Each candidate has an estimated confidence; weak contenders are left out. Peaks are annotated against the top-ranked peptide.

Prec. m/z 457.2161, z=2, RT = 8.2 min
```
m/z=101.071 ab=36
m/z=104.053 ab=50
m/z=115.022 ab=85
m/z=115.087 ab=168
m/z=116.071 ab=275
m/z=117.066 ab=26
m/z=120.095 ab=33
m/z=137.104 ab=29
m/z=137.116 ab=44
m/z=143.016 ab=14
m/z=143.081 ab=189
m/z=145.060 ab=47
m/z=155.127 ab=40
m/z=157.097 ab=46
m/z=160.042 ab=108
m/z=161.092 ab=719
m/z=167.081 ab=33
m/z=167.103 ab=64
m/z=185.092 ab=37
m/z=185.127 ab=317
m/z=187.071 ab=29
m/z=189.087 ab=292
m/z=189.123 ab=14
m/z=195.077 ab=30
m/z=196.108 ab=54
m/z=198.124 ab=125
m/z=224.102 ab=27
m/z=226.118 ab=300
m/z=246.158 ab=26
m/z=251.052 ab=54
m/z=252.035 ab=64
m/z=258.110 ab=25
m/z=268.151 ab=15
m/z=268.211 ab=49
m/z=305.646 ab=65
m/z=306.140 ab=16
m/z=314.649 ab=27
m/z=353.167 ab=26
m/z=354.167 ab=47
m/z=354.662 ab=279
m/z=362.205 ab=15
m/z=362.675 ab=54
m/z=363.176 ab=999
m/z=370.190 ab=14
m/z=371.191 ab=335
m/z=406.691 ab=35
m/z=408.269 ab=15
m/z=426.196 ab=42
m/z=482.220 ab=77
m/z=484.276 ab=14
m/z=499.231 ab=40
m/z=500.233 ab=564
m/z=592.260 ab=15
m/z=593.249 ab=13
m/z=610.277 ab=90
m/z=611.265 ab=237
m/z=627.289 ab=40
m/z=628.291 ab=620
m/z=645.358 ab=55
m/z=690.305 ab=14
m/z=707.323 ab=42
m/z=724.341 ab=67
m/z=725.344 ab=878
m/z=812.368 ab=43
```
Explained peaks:
185.127 y1 +R[Label:13C(6)15N(4)]
371.191 y3 +GE
500.233 y4 +E
628.291 y5 +Q
314.649 y5++
725.344 y6 +P
363.176 y6++
406.691 y7++ +S
189.087 b2 +TS
354.167 y3-NH3
482.220 y4-H2O
610.277 y5-H2O
611.265 y5-NH3
305.646 y5-H2O++
306.140 y5-NH3++
354.662 y6-NH3++
161.092 a2
157.097 internal-SP-CO
167.081 internal-SP-H2O
185.092 internal-SP
187.071 internal-EG
198.124 internal-PQ-CO
226.118 internal-PQ
258.110 internal-QE
101.071 imm Q
Interpretation: TSPQEGER[Label:13C(6)15N(4)] (almost certain)
Mods: a heavy SILAC label on R8; Error: +0.0 ppm; Matched intensity: 76%; Bonds covered: 6 of 7; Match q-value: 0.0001; Residues the ladder does not order: G6-E7

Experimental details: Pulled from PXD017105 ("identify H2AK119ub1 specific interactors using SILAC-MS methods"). The specimen is from Homo sapiens. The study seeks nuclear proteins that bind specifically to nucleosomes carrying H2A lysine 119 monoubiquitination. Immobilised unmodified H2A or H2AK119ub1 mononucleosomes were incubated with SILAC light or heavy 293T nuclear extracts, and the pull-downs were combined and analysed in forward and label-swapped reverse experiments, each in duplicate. Sample conditions: strain: HEK293T; material: nuclear extract pull-down; extract: mononucleosome pull-down, in-gel digest; bait: H2AK119ub1 mononucleosome and unmodified H2A mononucleosome mixed. The peptides result from digestion with trypsin. Setup: Q Exactive, HCD.